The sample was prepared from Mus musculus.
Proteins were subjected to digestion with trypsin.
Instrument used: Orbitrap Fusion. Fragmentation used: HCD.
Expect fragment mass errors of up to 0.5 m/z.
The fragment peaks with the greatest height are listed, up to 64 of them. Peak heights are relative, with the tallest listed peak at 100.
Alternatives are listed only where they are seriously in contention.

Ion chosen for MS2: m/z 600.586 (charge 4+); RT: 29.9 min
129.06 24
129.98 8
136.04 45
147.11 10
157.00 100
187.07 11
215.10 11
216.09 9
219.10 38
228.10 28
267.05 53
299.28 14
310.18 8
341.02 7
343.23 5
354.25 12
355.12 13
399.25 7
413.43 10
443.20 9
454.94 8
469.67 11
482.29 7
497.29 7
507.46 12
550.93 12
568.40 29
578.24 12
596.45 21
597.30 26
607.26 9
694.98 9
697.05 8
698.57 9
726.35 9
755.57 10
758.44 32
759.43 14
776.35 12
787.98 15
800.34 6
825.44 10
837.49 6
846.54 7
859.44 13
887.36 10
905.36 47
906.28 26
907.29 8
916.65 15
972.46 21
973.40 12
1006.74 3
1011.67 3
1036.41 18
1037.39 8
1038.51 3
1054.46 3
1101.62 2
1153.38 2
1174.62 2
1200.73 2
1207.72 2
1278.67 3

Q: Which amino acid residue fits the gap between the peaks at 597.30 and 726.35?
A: The gap amounts to 129.05; the matching residue is glutamate (E) at residue mass 129.04.

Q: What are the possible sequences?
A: KPSAALPEQAKAPVADVEPKQPK
Confidence: 99%

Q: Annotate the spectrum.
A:
- 129.06: y1-H2O
- 147.11: y1
- 157.00: b3^2
- 228.10: b5^2
- 299.28: y5^2
- 354.25: y3-H2O
- 355.12: y3-NH3
- 413.43: y7^2
- 469.67: y13^3
- 482.29: y4-H2O
- 568.40: b6
- 597.30: y5
- 694.98: b14^2 or y13-H2O^2
- 726.35: y6
- 776.35: b8-H2O
- 787.98: b16^2
- 825.44: y7
- 837.49: b17^2
- 905.36: b9-NH3
- 906.28: b9-NH3+i
- 916.65: y17^2
- 1011.67: y9
- 1174.62: b12-H2O
- 1207.72: y11
- 1278.67: y12

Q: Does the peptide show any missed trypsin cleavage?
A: Yes, 2; the enzyme did not cut after K11 and K20.

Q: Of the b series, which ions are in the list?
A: b3, b5, b6, b16 and b17.

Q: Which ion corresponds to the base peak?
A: m/z 157.00: b3^2, the first 3 residues (KPS), charge 2+.